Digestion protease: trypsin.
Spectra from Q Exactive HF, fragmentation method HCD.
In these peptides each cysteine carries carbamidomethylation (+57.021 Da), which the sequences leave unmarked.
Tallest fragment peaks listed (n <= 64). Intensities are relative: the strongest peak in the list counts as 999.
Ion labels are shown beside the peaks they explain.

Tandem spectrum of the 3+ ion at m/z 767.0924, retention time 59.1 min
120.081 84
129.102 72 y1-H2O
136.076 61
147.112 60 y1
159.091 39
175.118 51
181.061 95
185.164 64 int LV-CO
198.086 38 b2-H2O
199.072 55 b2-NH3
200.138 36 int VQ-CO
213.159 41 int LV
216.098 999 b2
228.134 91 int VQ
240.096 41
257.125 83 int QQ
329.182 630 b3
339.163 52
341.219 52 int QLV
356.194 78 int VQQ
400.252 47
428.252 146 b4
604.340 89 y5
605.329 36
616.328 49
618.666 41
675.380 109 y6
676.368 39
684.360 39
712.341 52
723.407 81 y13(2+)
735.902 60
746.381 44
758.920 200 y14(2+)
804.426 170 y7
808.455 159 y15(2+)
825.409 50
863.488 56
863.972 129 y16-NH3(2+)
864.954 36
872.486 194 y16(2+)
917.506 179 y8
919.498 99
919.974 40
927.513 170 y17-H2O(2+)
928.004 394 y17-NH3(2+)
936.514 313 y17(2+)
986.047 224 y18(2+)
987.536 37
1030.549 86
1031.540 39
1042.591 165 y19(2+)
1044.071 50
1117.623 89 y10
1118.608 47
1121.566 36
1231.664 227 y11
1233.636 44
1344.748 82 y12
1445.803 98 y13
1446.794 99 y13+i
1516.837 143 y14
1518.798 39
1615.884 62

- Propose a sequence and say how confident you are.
  SQLVQQVATINSLLEASQNKK (prob. 99%)